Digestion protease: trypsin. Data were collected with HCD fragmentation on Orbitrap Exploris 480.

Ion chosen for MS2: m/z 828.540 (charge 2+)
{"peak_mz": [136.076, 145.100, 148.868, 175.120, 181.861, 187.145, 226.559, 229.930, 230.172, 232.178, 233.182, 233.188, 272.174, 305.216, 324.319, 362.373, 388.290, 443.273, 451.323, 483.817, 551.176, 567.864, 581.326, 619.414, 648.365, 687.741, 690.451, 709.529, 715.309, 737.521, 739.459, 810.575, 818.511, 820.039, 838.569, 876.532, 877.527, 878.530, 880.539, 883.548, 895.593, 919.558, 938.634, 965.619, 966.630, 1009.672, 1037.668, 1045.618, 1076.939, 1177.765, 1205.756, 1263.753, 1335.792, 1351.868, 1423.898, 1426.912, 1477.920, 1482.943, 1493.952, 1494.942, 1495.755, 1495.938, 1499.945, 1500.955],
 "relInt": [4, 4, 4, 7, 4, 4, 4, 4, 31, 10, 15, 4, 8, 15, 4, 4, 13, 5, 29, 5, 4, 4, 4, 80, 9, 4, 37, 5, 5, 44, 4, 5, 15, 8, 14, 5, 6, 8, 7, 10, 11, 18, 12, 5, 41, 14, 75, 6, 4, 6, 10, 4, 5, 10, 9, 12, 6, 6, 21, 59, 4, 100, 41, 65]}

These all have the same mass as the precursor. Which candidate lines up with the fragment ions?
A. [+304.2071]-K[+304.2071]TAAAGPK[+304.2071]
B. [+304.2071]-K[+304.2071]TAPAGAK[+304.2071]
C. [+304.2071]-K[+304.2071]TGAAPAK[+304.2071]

Answer: C

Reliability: 99%
Ion assignments:
y1 +K[+304.2071]	451.323
y3 +PA	619.414
y4 +A	690.451
y6 +GA	818.511
y7 +T	919.558
b1 +[+304.2071]-K[+304.2071]	737.521
b2 +T	838.569
b3 +G	895.593
b4 +A	966.630
b4²⁺	483.817
b5 +A	1037.668
b6²⁺ +P	567.864
b7 +A	1205.756
a1	709.529
a2	810.575
a4	938.634
a5	1009.672
a7	1177.765
intact tag	305.216